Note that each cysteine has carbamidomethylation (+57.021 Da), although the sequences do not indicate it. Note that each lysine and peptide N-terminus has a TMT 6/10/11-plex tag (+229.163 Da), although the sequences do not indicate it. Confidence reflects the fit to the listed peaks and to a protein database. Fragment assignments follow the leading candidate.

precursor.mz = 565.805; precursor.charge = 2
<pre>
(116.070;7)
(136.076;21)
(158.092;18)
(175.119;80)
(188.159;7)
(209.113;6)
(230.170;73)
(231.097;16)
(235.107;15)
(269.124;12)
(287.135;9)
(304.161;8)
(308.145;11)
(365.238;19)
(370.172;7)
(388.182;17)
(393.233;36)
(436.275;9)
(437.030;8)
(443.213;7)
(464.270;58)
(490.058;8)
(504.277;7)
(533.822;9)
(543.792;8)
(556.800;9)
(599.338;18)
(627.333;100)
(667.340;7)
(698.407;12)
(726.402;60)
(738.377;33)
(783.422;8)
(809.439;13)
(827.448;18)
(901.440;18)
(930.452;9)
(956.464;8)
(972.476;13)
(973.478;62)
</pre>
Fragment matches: 175.119 (y1) | 304.161 (y2) | 504.277 (y4) | 667.340 (y5) | 738.377 (y6) | 393.233 (b1) | 464.270 (b2) | 627.333 (b3) | 726.402 (b4) | 827.448 (b5) | 158.092 (y1-NH3) | 287.135 (y2-NH3) | 388.182 (y3-NH3) | 809.439 (b5-H2O) | 365.238 (a1) | 436.275 (a2) | 599.338 (a3) | 698.407 (a4) | 556.800 (p-H2O 2+) | 231.097 (TE internal) | 235.107 (AY internal) | 136.076 (immonium Y) | 230.170 (intact tag)
Putative peptide: YAYVTER (high)
Mods: only the fixed ones | Molecular formula: C49[13C]4H80N11[15N]O15 | Monoisotopic mass: 1129.5971 Da | Share of listed intensity explained: 76% | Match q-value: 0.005 | Neutral mass: 1129.595 Da | Termini: one end was not made by the enzyme | Residues the ladder does not order: none

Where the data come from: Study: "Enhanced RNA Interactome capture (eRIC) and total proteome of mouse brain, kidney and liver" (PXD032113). The sample material stems from Mus musculus. Ex vivo enhanced RNA interactome capture (eRIC) was used to define the RNA-bound proteomes of mouse brain, kidney and liver, comparing UV-crosslinked organ cryosections with non-crosslinked controls and with the total proteome input. Conditions of this sample: strain: C57BL/6J; genotype: wild type. Proteolysis was carried out with trypsin. Measured on Orbitrap Fusion Lumos.